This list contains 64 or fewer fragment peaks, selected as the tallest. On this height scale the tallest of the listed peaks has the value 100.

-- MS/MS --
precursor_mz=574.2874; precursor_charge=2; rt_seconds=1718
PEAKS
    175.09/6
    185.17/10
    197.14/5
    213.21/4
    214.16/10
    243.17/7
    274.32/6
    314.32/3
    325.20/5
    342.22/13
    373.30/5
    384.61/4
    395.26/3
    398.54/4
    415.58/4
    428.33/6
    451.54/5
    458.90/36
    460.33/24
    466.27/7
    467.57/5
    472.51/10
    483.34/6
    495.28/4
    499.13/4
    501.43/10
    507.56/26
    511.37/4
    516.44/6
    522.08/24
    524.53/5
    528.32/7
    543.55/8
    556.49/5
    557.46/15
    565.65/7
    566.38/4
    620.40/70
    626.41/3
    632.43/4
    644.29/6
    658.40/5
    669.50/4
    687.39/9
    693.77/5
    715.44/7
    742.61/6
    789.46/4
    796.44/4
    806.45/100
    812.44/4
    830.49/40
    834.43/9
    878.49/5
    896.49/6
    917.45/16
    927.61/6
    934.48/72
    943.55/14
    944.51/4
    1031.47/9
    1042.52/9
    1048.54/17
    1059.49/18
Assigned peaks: 175.09 -> y1, 274.32 -> y2, 373.30 -> y3, 460.33 -> y4, 620.40 -> y5, 806.45 -> y6, 934.48 -> y7, 1048.54 -> y8, 214.16 -> b2, 342.22 -> b3, 528.32 -> b4, 789.46 -> y6-17, 917.45 -> y7-17, 458.90 -> y7-18(2+), 1031.47 -> y8-17, 197.14 -> b2-17, 325.20 -> b3-17, 314.32 -> a3
Rank 1: VNQWC[Carbamidomethyl]SVVR
Probability correct: 99%
Also possible: n/a
PTMs: carbamidomethylation on C5
Formula: C49H78N16O14S
Calculated monoisotopic mass: 1146.5604 Da
Error: -0.1 ppm
Share of listed intensity explained: 53%
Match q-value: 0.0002

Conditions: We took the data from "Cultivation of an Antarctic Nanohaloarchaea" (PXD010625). Sample details: run type: fraction series; organism: Candidatus Nanohaloarchaeum antarcticus with Halorubrum lacusprofundi (enrichment co-culture); material: cells (whole cell protein extract); extract: SDS-PAGE gel slice, in-gel trypsin digest; fraction: gel slice 52-95 kDa. Cleaved with trypsin. The instrument was Orbitrap Fusion Lumos. MS2 resolution: low (0.5 m/z tolerance).